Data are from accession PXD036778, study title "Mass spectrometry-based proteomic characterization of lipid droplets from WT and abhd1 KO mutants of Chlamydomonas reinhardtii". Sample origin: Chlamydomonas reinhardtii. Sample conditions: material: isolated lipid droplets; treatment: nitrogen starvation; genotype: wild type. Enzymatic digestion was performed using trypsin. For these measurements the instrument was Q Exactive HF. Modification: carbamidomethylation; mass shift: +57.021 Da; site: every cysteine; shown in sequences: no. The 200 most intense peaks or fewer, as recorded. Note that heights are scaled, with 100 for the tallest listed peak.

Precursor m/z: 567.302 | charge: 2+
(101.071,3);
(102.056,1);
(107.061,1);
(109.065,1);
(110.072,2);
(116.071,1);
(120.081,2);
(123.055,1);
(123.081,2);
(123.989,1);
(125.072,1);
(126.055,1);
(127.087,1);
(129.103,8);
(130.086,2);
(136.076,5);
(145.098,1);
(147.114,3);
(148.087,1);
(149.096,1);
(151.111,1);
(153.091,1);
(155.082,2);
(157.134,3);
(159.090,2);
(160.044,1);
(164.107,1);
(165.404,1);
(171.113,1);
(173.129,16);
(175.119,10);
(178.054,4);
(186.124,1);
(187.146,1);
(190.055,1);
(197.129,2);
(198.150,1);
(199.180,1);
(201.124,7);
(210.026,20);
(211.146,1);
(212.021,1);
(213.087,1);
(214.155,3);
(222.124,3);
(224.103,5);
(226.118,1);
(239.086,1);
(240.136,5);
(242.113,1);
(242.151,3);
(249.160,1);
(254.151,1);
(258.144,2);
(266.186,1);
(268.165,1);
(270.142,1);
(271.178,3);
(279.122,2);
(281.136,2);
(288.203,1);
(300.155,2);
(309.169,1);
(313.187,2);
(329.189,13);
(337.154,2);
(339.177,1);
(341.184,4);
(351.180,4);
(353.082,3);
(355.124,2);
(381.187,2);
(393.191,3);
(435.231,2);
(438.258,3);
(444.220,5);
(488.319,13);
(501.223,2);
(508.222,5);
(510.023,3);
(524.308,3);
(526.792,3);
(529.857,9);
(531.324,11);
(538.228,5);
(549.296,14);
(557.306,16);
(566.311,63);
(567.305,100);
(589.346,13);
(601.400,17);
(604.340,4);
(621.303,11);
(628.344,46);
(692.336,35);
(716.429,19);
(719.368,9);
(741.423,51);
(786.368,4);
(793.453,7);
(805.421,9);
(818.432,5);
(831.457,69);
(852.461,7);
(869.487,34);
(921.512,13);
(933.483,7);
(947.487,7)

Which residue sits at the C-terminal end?
The residue is arginine (R).

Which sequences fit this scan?
SIQLALDM(+15.99)AR 0.99

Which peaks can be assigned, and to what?
- 101.071: imm. Q
- 173.129: a2
- 175.119: y1
- 201.124: b2
- 300.155: internal ALD
- 313.187: internal QLA
- 329.189: b3
- 393.191: y3
- 444.220: y4-CH4SO
- 508.222: y4
- 557.306: y5-CH4SO
- 567.305: prec^2
- 621.303: y5
- 628.344: y6-CH4SO
- 692.336: y6
- 741.423: b7
- 805.421: y7
- 869.487: y8-CH4SO
- 933.483: y8

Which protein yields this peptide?
Protein kinase domain-containing protein (CHLRE_12g507750v5, A0A2K3D2U5), residues 255 to 264.

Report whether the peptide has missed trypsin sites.
None.